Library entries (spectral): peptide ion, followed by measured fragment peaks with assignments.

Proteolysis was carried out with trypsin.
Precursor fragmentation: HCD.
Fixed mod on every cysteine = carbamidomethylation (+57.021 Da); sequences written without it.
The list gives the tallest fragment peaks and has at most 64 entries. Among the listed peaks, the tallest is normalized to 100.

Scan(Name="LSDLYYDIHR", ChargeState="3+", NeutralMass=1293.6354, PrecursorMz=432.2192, m_z=np.array([107.050, 110.072, 119.049, 120.081, 125.107, 129.102, 133.086, 136.076, 143.118, 146.060, 155.118, 157.061, 158.092, 173.129, 175.071, 175.119, 177.112, 181.108, 183.113, 192.077, 201.124, 203.066, 209.103, 213.835, 213.848, 229.118, 233.092, 240.134, 249.160, 250.118, 270.145, 280.140, 295.152, 298.139, 299.139, 312.178, 316.151, 321.156, 338.182, 352.180, 415.253, 425.262, 427.172, 442.161, 451.266, 452.157, 472.751, 482.283, 490.753, 508.289, 518.257, 523.194, 540.289, 602.346, 611.325, 623.315, 686.325, 703.352, 710.394, 736.398, 749.410, 807.436, 866.416, 979.505]), relInt=np.array([6, 28, 5, 29, 6, 12, 10, 100, 6, 5, 5, 6, 5, 19, 6, 53, 5, 8, 5, 7, 48, 16, 22, 7, 23, 12, 7, 5, 18, 11, 5, 6, 6, 7, 10, 24, 29, 9, 51, 4, 5, 53, 5, 7, 6, 8, 6, 5, 6, 33, 5, 11, 50, 5, 6, 18, 5, 87, 7, 9, 8, 21, 68, 10]), label=["", "H immonium", "", "", "", "", "", "Y immonium", "", "", "", "", "y(1)-17", "a(2)", "int SD-28", "y(1)", "", "", "b(2)-18", "", "b(2)", "int SD", "", "", "", "int DL", "", "", "", "", "", "", "y(2)-17", "b(3)-18", "", "y(2)", "b(3)", "", "", "y(5)^2", "", "y(3)", "", "int YYD", "", "", "", "", "", "", "", "", "y(4)", "", "", "", "y(5)-17", "y(5)", "", "", "", "", "y(6)", "y(7)"])
Estimated confidence: confident